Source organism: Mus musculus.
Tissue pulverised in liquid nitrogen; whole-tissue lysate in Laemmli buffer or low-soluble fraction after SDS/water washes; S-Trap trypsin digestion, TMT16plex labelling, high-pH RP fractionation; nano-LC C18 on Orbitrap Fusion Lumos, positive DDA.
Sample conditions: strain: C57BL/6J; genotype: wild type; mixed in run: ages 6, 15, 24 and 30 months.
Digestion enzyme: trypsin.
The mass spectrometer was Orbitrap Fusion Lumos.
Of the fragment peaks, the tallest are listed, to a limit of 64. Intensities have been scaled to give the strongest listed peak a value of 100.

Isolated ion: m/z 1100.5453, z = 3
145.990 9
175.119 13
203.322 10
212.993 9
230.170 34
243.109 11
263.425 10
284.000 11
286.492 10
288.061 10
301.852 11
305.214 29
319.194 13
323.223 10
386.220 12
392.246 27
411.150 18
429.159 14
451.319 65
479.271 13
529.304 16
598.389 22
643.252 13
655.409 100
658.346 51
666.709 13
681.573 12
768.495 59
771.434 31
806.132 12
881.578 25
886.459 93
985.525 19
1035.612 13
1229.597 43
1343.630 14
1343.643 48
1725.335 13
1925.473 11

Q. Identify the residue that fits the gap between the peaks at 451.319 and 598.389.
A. The gap amounts to 147.070; the matching residue is phenylalanine (F) at residue mass 147.068.

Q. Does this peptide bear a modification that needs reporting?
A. Yes, specifically a TMTpro tag on the N-terminus and a TMTpro tag on K24.

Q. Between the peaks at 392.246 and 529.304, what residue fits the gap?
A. The residue matching the gap of 137.058 is histidine (H), residue mass 137.059.

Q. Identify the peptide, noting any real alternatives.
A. [+304.2071]-SHELDVDENPDSEVDDNGFLLGFK[+304.2071] 99%

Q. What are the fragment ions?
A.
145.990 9 ?
175.119 13 ?
203.322 10 ?
212.993 9 ?
230.170 34 ?
243.109 11 ?
263.425 10 ?
284.000 11 ?
286.492 10 ?
288.061 10 ?
301.852 11 ?
305.214 29 cleaved tag
319.194 13 ?
323.223 10 ?
386.220 12 b4^2
392.246 27 b1
411.150 18 ?
429.159 14 internal PDSE
451.319 65 y1
479.271 13 ?
529.304 16 b2
598.389 22 y2
643.252 13 internal PDSEVD
655.409 100 y3
658.346 51 b3
666.709 13 ?
681.573 12 ?
768.495 59 y4
771.434 31 b4
806.132 12 ?
881.578 25 y5
886.459 93 b5
985.525 19 b6
1035.612 13 ?
1229.597 43 b8
1343.630 14 ?
1343.643 48 b9
1725.335 13 ?
1925.473 11 ?

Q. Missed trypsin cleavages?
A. Count: 0.

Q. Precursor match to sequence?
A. We calculate m/z 1100.5448, so the error is +0.4 ppm.

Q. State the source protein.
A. Trimethylguanosine synthase (Tgs1, Q923W1), residues 420 to 443.